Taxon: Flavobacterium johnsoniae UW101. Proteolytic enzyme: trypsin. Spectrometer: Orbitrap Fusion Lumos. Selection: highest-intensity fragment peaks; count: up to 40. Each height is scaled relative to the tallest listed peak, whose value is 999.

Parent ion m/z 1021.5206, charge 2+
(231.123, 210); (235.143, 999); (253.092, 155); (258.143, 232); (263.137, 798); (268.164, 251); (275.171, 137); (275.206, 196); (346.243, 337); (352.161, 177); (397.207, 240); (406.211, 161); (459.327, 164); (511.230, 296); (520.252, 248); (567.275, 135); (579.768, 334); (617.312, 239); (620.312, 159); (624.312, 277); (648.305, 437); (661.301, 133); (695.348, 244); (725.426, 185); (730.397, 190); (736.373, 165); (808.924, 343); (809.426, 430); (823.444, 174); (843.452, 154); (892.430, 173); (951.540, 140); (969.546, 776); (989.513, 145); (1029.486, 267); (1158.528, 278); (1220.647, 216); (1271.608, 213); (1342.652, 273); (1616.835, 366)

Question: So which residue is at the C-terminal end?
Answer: K, that is, lysine.

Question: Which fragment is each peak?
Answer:
* 275.206 = y2
* 346.243 = y3
* 459.327 = y4
* 725.426 = y6
* 969.546 = y8
* 1220.647 = y10
* 1616.835 = y14
* 808.924 = y14++
* 263.137 = b2
* 951.540 = y8-H2O
* 235.143 = a2
* 268.164 = internal-PGL
* 397.207 = internal-PGLE
* 511.230 = internal-PFHE
* 624.312 = internal-PFHEI
* 648.305 = internal-PGLENH
* 695.348 = internal-PFHEIA
* 809.426 = y14++ 13C

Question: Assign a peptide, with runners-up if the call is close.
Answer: VYYPGLENHPFHEIAKK, 0.99

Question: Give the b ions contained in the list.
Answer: b2.

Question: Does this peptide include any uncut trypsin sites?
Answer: Yes, 1: after K16.

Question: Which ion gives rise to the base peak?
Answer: Ion a2 is the peak at m/z 235.143: the first 2 residues (VY), charge 1+, minus CO.